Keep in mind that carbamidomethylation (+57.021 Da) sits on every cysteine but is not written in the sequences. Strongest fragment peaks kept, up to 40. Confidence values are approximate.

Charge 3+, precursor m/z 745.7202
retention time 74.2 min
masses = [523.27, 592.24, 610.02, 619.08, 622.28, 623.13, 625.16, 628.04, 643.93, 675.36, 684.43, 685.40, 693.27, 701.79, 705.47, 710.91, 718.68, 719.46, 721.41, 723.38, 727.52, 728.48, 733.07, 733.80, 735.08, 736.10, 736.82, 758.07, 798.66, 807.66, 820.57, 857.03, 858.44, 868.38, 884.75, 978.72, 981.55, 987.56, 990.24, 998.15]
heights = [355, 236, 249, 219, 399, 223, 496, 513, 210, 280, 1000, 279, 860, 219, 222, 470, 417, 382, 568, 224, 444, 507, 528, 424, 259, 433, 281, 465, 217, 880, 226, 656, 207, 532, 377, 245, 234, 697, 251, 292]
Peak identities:
523.27 y4
622.28 y5 +V
721.41 y6 +V
868.38 y7 +F
981.55 y8 +I
625.16 y11 2+ +PVA
723.38 y13 2+ +PV
858.44 y15 2+ +DR
693.27 y18 3+ +TEM
592.24 b11 2+
628.04 b12 2+ +A
684.43 b13 2+ +I
758.07 b14 2+ +F
807.66 b15 2+ +V
857.03 b16 2+ +V
675.36 b13-H2O 2+
798.66 b15-H2O 2+
978.72 b18-H2O 2+
987.56 b9 or b18 2+
Best match: SATEMDRPVPVAIFVVNFDK [90%]
PTMs: none
Theoretical neutral mass: 2234.1405 Da
Precursor mass error: -0.8 ppm
Share of listed intensity explained: 57%
Bond coverage: 10 of 19
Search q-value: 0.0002

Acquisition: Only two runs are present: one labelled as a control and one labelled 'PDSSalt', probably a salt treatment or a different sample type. Digestion was done with trypsin. Frag. method: CID. Fragment masses are of low resolution, good to about 0.5 m/z.